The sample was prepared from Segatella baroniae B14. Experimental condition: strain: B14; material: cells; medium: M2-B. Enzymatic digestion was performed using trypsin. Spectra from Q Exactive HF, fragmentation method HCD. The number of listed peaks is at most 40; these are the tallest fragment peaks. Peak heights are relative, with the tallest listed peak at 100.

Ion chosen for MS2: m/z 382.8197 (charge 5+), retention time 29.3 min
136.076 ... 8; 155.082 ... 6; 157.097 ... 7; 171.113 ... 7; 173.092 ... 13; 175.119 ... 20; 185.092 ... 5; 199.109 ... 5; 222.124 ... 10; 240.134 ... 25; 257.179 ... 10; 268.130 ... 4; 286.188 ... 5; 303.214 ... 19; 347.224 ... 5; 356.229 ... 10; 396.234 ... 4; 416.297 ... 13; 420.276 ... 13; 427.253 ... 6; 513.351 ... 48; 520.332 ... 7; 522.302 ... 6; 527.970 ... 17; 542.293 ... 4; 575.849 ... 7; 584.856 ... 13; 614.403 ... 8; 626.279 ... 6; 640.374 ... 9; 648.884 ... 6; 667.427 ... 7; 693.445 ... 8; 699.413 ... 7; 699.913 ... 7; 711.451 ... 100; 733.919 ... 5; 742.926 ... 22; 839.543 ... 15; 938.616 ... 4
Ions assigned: internal PS-CO 157.097; internal PT-CO 171.113; a2 173.092; y1 175.119; internal PS 185.092; internal PT 199.109; y4++ 257.179; y2-NH3 286.188; y2 303.214; y9+++ 347.224; y6++ 356.229; y3 416.297; y7++ 420.276; y4 513.351; y9++ 520.332; y14+++ 527.970; y10-H2O++ 575.849; y10++ 584.856; y5 614.403; y11-NH3++ 640.374; y11++ 648.884; y6-H2O 693.445; y12++ 699.413; y12++ M+1 699.913; y6 711.451; y13-H2O++ 733.919; y13++ 742.926; y7 839.543; y8 938.616
Sequence: AEKPSTQETVKPTPIKR 0.99
PTMs: none
Theoretical neutral mass: 1909.0633 Da
Mass error: -0.6 ppm
Explained intensity: 83%
Backbone bonds with an ion: 14 of 16
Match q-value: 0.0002
Species: Segatella baroniae
Measured neutral mass: 1909.062 Da
Residues whose order the peaks leave open: A1-K3